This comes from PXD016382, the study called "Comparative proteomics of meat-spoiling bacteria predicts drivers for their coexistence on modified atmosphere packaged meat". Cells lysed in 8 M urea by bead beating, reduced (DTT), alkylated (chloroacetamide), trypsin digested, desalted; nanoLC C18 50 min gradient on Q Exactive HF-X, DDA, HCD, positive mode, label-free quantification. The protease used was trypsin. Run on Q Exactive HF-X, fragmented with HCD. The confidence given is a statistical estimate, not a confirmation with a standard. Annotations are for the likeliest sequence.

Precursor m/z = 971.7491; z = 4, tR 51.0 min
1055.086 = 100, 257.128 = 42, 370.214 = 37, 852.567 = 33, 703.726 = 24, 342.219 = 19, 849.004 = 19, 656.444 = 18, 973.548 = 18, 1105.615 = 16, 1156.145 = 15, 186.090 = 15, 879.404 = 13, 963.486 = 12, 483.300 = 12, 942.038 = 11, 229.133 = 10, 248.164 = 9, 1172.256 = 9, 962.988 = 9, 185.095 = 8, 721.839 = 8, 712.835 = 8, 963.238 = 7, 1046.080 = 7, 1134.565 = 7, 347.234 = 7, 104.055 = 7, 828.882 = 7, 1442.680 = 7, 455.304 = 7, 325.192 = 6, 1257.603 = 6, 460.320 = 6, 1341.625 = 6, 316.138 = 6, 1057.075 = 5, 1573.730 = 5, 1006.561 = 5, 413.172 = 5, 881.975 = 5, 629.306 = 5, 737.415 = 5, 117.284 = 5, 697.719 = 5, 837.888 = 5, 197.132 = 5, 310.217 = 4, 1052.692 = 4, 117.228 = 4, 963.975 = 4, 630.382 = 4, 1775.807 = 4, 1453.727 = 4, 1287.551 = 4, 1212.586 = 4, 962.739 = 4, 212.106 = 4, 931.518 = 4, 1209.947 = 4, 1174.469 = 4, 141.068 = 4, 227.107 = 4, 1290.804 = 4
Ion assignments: y2 at 248.164, y3 at 347.234, y4 at 460.320, y6 at 656.444, y8 at 852.567, y10 at 1052.692, y12 at 1290.804, y16^2 at 849.004, y18^2 at 942.038, y19^2 at 1006.561, y20^2 at 1055.086, y20^3 at 703.726, y21^2 at 1105.615, y21^3 at 737.415, y22^2 at 1156.145, y32^3 at 1134.565, y33^3 at 1172.256, y34^3 at 1209.947, b3 at 186.090, b4 at 257.128, b5 at 370.214, b6 at 483.300, b13 at 1212.586, b14 at 1341.625, b15 at 1442.680, b15^2 at 721.839, b16 at 1573.730, b17^2 at 837.888, b18 at 1775.807, y20-H2O^2 at 1046.080, b15-H2O^2 at 712.835, b17-H2O^2 at 828.882, b18-H2O^2 at 879.404, a4 at 229.133, a5 at 342.219, a6 at 455.304, internal VP at 197.132, internal PE at 227.107, internal PVI at 310.217, internal PEGE at 413.172, M immonium at 104.055
Peptide call: GGAAIIFADHGN(deam)SETMTTPEGEPHTAHTTVPVPVIVTK
How sure: very likely
Competing matches: none found
Formula: C170H267N45O57S | Observed mass: 3882.967 Da